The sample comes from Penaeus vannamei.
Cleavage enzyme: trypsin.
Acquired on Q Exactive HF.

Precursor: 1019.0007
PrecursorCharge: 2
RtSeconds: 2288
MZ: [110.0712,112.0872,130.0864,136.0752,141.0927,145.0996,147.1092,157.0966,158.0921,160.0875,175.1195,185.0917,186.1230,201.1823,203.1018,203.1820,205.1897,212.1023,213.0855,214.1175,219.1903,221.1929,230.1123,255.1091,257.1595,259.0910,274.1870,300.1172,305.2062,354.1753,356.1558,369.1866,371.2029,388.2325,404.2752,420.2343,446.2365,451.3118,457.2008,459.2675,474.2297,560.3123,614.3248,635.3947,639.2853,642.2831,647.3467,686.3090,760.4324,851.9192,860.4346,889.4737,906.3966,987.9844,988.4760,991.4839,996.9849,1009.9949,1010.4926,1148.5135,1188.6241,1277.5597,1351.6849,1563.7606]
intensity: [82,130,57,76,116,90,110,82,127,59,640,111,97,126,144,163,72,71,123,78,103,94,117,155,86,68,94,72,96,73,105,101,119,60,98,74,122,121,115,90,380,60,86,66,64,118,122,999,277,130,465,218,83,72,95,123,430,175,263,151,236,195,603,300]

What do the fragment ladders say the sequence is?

With a charge of 2+, the precursor at m/z 1019.0007 amounts to 2035.987 Da as a neutral molecule.

The y series is read from the C-terminus and starts from water plus a proton (19.018):
y1 175.1195: +156.1017 = R
y2 274.1870: +99.0675 = V
y3 388.2325: +114.0455 = N
y4 459.2675: +71.0350 = A
y5 560.3123: +101.0448 = T
y6 647.3467: +87.0344 = S
y7 760.4324: +113.0857 = L/I
y8 889.4737: +129.0413 = E
y? 1188.6241: +299.1504 = a gap that may be L/I + W (this step gives no order)
y? 1351.6849: +163.0608 = Y
y? 1563.7606: +212.0757 = a gap that may be D + P (this step gives no order)
Subtracting the last y ion from MH+: 473.23 = an unresolved gap

Beginning at a proton (1.007), read the b ions from the N-terminus:
b2 203.1018: +202.0945 = a gap that may be A + M, or T + T (this step gives no order)
b4 474.2297: +271.1279 = a gap that may be D + R (this step gives no order)
b6 686.3090: +212.0793 = a gap that may be D + P (this step gives no order)
b8 906.3966: +220.0876 = a gap that may be G + Y (this step gives no order)
b10 1148.5135: +242.1169 = a gap that may be E + L/I, or N + Q (this step gives no order)
b11 1277.5597: +129.0462 = E

From b 906.3966, y 1188.6241 and the neutral mass: 57.02 = G

The steps fix <202.0945><271.1279><212.0793>YG<242.1169>ELSTANVR, where a mass stands for residues that they leave open. Leu and Ile weigh the same, so both are written L.

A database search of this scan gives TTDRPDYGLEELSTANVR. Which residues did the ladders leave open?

- TT: calculated 202.095, observed 202.0945
- DR: calculated 271.128, observed 271.1279
- PD: calculated 212.080, observed 212.0793
- LE: calculated 242.127, observed 242.1169
Peptide mass: 2035.981 Da (calculated).

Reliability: 99%
Fragment ions: 175.1195 y1; 274.1870 y2; 388.2325 y3; 459.2675 y4; 560.3123 y5; 647.3467 y6; 760.4324 y7; 889.4737 y8; 1188.6241 y11; 1351.6849 y12; 1563.7606 y14; 860.4346 y15^2+; 203.1018 b2; 474.2297 b4; 686.3090 b6; 906.3966 b8; 1148.5135 b10; 1277.5597 b11; 639.2853 b11^2+; 158.0921 y1-NH3; 257.1595 y2-NH3; 371.2029 y3-NH3; 851.9192 y15-NH3^2+; 185.0917 b2-H2O; 300.1172 b3-H2O; 457.2008 b4-NH3; 446.2365 a4; 1009.9949 precursor-H2O^2+; 1010.4926 precursor-NH3^2+; 186.1230 internal NV-CO; 213.0855 internal PD; 214.1175 internal NV; 259.0910 internal EE; 369.1866 internal DRP; 112.0872 Imm-R-NH3; 136.0752 Imm-Y